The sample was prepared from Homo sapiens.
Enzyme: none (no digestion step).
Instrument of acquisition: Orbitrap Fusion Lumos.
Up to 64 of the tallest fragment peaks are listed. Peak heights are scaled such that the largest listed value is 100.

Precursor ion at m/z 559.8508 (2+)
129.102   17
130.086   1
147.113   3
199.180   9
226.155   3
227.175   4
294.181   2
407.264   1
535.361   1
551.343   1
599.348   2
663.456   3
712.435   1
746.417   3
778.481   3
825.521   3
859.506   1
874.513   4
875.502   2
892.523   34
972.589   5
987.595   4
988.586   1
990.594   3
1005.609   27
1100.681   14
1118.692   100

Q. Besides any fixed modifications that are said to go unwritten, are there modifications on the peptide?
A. No, there is none to report.

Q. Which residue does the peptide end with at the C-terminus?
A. K, that is, lysine.

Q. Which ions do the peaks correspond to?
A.
ion	m/z
y1-H2O	129.10
y1-NH3	130.09
y1	147.11
a2	199.18
b2	227.18
y2	294.18
y3	407.26
y4	535.36
y5	663.46
b6	712.44
y6	778.48
b7	825.52
y7-H2O	874.51
y7-NH3	875.50
y7	892.52
b8	972.59
y8-H2O	987.60
y8-NH3	988.59
y8	1005.61
prec	1118.69

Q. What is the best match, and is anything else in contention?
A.
#1 ILNDKKLFK: 99%

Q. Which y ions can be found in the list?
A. y1, y2, y3, y4, y5, y6, y7 and y8.